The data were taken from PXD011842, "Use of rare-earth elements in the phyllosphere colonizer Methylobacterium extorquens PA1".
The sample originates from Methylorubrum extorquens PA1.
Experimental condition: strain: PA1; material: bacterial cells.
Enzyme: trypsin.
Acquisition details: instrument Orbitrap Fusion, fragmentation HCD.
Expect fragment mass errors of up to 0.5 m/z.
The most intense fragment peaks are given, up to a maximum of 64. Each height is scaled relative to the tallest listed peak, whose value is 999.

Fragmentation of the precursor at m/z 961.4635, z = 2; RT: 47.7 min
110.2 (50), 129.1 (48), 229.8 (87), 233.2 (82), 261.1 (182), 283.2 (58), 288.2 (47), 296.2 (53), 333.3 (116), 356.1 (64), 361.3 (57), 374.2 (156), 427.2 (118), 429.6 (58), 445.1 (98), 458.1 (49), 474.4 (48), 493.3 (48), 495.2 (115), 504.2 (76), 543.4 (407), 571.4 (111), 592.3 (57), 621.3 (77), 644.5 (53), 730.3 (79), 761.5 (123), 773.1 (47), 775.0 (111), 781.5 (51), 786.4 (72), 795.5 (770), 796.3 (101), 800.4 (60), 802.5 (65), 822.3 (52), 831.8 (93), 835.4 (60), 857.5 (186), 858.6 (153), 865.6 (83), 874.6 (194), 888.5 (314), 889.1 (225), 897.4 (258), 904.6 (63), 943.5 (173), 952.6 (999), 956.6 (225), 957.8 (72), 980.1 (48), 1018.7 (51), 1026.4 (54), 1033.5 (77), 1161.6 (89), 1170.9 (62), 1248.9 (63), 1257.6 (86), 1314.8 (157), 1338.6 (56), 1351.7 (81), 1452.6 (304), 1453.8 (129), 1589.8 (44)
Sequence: EAVRDIGYEQSGFHWK
Match confidence: 99%
Share of listed intensity explained: 50% | Bonds covered: 8 of 15 | Protein match: S-adenosylmethionine synthase (metK, A9W731) | Precursor neutral mass: 1920.912 Da
Peak identities:
110.2  immonium H
129.1  y1-H2O
283.2  b3-NH3
333.3  y2
543.4  a5
571.4  b5
761.5  y6
795.5  b14^2+
888.5  b15^2+
897.4  y15^2+
904.6  b8
952.6  prec-H2O^2+
1018.7  y8
1033.5  b9
1161.6  b10
1351.7  y11
1452.6  b13
1453.8  b13 isotope
1589.8  b14